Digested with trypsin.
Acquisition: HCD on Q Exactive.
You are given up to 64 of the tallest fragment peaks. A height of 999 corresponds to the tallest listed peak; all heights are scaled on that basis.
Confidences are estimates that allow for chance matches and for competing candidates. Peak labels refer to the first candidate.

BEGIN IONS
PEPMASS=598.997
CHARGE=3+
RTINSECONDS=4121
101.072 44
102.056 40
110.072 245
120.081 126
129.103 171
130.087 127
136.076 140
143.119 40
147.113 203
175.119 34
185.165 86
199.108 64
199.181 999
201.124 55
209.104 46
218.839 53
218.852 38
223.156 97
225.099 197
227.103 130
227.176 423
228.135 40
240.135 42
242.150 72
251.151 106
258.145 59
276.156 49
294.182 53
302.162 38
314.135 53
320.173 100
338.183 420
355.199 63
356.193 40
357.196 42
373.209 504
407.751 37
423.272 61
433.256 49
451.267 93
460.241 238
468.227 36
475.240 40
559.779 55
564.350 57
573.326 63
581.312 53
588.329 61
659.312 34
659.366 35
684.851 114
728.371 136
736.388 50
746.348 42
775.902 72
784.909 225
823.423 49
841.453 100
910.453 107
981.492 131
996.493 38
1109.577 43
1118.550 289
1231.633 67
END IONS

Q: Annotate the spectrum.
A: 102.056 [imm(E)] | 110.072 [imm(H)] | 129.103 [y1-H2O] | 130.087 [y1-NH3] | 136.076 [imm(Y)] | 147.113 [y1] | 199.108 [int PE-CO] | 199.181 [a2] | 201.124 [int LS] | 209.104 [int HA] | 223.156 [int HI-CO] | 225.099 [int SH] | 227.103 [int PE] | 227.176 [b2] | 251.151 [int HI] | 258.145 [y2-H2O] | 276.156 [y2] | 314.135 [int SPE] | 320.173 [int LSH-H2O] | 338.183 [int LSH] | 355.199 [y3-H2O] | 373.209 [y3] | 407.751 [b7²⁺] | 451.267 [int LLSH] | 460.241 [y4] | 475.240 [int SHIH] | 559.779 [y10²⁺] | 564.350 [b5] | 573.326 [y5] | 659.366 [b12-H2O²⁺] | 684.851 [y12²⁺] | 728.371 [y13²⁺] | 736.388 [y6] | 775.902 [y14-H2O²⁺] | 784.909 [y14²⁺] | 823.423 [y7] | 841.453 [y15²⁺] | 910.453 [y8] | 981.492 [y9] | 1118.550 [y10] | 1231.633 [y11]

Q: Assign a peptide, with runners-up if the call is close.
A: LLLSHIHASSYISPEK 99%

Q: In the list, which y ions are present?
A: y1, y2, y3, y4, y5, y6, y7, y8, y9, y10, y11, y12, y13, y14 and y15.

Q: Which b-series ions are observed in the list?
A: b2, b5 and b7.

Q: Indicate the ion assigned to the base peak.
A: m/z 199.181 is a2: the first 2 residues (LL), charge 1+, minus CO.

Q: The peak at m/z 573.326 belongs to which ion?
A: The peak at m/z 573.326 is y5: the last 5 residues (ISPEK), charge 1+.